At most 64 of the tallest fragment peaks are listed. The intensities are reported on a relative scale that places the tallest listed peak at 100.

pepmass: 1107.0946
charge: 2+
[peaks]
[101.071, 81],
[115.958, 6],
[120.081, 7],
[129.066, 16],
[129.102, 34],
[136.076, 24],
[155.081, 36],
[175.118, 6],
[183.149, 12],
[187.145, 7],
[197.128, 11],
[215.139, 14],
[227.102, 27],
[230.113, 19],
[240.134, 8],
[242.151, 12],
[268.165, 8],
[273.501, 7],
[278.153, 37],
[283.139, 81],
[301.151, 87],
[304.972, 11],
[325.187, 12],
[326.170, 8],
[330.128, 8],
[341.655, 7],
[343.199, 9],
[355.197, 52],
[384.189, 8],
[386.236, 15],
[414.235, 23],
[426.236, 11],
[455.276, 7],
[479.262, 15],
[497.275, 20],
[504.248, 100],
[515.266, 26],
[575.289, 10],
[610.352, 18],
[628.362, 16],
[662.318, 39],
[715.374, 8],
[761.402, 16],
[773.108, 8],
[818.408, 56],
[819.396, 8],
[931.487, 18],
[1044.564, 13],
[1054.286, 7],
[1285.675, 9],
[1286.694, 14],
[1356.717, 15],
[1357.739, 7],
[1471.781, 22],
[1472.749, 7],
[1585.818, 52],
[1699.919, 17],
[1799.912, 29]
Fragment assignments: Imm-Q = 101.07 | b(2)-H2O = 155.08 | internal-IT-CO = 187.15 | internal-IT-H2O = 197.13 | internal-IT = 215.14 | internal-PE = 227.10 | internal-TQ = 230.11 | internal-QI = 242.15 | y(2) = 278.15 | b(3)-H2O = 283.14 | b(3) = 301.15 | internal-TQI-H2O = 325.19 | internal-TQI = 343.20 | internal-PEK = 355.20 | a(4) = 386.24 | b(4) = 414.24 | internal-APEK = 426.24 | b(5)-H2O = 497.28 | y(4) = 504.25 | y(5) = 575.29 | b(6)-H2O = 610.35 | b(6) = 628.36 | y(6) = 662.32 | y(8) = 818.41 | y(9) = 931.49 | y(12) = 1286.69 | y(13) = 1357.74 | y(14) = 1471.78 | y(15) = 1585.82
Assignment: ATQITLNNALQ(+0.98)LIGVSAPEKM [secure, 98%]
Cleavages seen: 12 of 20 | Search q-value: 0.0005 | Protein: Arginine--tRNA ligase (argS, P46906)

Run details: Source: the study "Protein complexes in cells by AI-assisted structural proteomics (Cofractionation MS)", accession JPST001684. The sample is from Bacillus subtilis subsp. subtilis str. 168. Digestion enzyme: trypsin. Instrument of acquisition: Q Exactive.